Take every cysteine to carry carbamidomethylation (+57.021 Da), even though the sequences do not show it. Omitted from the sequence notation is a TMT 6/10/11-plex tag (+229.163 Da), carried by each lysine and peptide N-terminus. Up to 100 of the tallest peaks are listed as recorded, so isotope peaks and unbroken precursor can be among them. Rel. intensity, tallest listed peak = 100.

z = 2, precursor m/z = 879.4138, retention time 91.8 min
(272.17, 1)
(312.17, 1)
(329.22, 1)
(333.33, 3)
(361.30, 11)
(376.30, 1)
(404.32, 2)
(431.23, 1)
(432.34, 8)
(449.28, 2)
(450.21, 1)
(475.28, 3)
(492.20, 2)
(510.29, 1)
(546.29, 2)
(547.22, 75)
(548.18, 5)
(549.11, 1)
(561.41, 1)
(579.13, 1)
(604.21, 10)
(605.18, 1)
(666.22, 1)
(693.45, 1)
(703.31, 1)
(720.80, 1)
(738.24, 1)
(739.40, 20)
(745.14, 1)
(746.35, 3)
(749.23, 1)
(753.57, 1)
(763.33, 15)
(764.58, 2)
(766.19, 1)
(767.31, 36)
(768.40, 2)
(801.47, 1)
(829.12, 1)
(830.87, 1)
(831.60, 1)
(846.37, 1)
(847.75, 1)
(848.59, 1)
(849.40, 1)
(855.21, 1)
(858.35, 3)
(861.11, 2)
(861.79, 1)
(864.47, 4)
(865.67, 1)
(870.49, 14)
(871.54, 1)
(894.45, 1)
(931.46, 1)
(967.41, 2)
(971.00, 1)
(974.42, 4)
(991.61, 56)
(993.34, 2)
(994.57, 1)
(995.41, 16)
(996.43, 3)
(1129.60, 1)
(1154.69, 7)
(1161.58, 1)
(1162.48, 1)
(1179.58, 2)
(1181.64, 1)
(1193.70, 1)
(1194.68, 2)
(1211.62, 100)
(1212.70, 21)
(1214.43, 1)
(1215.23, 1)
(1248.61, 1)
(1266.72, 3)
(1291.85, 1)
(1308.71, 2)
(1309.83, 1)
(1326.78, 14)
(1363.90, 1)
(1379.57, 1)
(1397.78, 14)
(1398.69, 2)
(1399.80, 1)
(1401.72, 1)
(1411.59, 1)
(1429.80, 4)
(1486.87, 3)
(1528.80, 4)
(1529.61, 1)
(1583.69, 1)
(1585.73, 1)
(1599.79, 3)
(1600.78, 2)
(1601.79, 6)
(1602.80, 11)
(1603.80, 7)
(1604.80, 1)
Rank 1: MAN(deam)GYPMPSSYGPR
Confidence: 0.99
Mods: deamidation on N3
Mass error: +0.8 ppm
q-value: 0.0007
Measured neutral mass: 1756.813 Da
Stretches of unproven order: P8-S10, P13-R14
Fragment annotation:
1211.62  y11
547.22  b3
991.61  y9
767.31  b5
1212.70  y11 isotope
739.40  a5
995.41  b7
763.33  y7
870.49  precursor-H2O 2+
1326.78  y12
1397.78  y13
361.30  b1
604.21  b4
432.34  b2
1154.69  y10
548.18  b3 isotope
864.47  b6
1429.80  b11
974.42  y9-NH3
475.28  y4-NH3
333.33  a1
1486.87  b12
746.35  y7-NH3
996.43  b7 isotope
1266.72  b10
967.41  a7
1398.69  y13 isotope
768.40  b5 isotope
605.18  b4 isotope

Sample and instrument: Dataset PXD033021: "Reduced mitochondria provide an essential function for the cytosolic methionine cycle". Derived from Paratrimastix pyriformis. Recorded for this sample: material: cells; tmt channels: differential centrifugation subcellular fractions (LOPIT). Proteins were subjected to digestion with trypsin. Acquisition: CID on Orbitrap Fusion. The fragment scans are low resolution (about ±0.5 m/z).